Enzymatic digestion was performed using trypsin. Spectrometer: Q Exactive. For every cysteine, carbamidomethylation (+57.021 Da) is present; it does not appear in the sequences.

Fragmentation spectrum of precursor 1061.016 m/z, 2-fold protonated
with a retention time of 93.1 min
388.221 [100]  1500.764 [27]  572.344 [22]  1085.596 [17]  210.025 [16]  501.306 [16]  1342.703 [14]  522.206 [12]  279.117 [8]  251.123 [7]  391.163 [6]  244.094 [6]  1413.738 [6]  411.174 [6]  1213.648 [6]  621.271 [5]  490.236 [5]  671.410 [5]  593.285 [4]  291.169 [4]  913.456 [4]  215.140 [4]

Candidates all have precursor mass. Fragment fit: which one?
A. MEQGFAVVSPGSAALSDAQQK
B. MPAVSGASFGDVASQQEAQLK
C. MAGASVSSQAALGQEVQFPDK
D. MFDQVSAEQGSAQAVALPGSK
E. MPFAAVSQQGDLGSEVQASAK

D, peptide MFDQVSAEQGSAQAVALPGSK.

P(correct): 99%
Ion assignments: 291.169 (y3); 388.221 (y4); 501.306 (y5); 572.344 (y6); 671.410 (y7); 1085.596 (y12); 1213.648 (y13); 1342.703 (y14); 1413.738 (y15); 1500.764 (y16); 279.117 (b2); 522.206 (b4); 621.271 (b5); 913.456 (y19-NH3++); 251.123 (a2); 244.094 (int. DQ); 391.163 (int. FDQ)